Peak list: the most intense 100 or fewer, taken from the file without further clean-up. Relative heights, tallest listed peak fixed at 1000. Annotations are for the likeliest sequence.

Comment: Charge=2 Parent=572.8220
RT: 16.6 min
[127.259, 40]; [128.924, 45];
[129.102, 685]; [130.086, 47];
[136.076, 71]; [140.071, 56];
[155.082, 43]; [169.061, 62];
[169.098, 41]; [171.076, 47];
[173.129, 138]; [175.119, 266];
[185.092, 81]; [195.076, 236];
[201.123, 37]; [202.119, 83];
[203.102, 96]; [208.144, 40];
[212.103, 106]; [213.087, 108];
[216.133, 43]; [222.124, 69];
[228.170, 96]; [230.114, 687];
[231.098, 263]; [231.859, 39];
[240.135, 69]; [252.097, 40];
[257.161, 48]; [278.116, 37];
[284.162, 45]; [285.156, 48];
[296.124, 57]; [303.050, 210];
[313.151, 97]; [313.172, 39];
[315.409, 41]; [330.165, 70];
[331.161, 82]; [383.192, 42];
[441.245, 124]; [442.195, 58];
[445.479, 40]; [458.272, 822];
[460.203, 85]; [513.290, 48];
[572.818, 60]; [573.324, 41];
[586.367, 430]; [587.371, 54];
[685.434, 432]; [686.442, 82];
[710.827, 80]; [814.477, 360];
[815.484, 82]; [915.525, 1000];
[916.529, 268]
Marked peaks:
- 915.525: y(8)
- 458.272: y(4)
- 230.114: b(2)
- 685.434: y(6)
- 586.367: y(5)
- 814.477: y(7)
- 916.529: y(8) iso1
- 175.119: y(1)
- 231.098: internal TE
- 441.245: y(4)-NH3
- 213.087: b(2)-NH3
- 212.103: b(2)-H2O
- 313.151: b(3)-H2O
- 203.102: internal TE-CO
- 228.170: internal VK
- 460.203: b(4)
- 202.119: a(2)
- 815.484: y(7) iso1
- 686.442: y(6) iso1
- 331.161: b(3)
- 185.092: internal PS
- 330.165: internal TEV
- 572.818: parent++
- 442.195: b(4)-H2O
- 587.371: y(5) iso1
- 257.161: y(2)-NH3
- 513.290: y(9)-H2O++
- 284.162: internal PSV
- 573.324: parent++ iso1
Best hit: TQTEVKPSVR
How sure: 0.99
Chemical formula: C48H85N15O17
Calculated monoisotopic mass: 1143.6248 Da
Precursor error: +4.1 ppm
Cleavages seen: 6 of 9
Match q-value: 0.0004
Protein: Endothelial lipase (LIPG, Q9Y5X9)
Termini: one end was not made by the enzyme

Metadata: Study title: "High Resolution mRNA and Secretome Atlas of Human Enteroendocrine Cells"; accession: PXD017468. The analysed material came from Homo sapiens. Recorded for this sample: material: organoid conditioned medium; treatment: forskolin; dose: 10 µM; time: 24 h secretion after 5 days differentiation; extract: 10 kDa filtrate, endogenous peptides. The peptides result from digestion with trypsin. Measured on Q Exactive HF (HCD).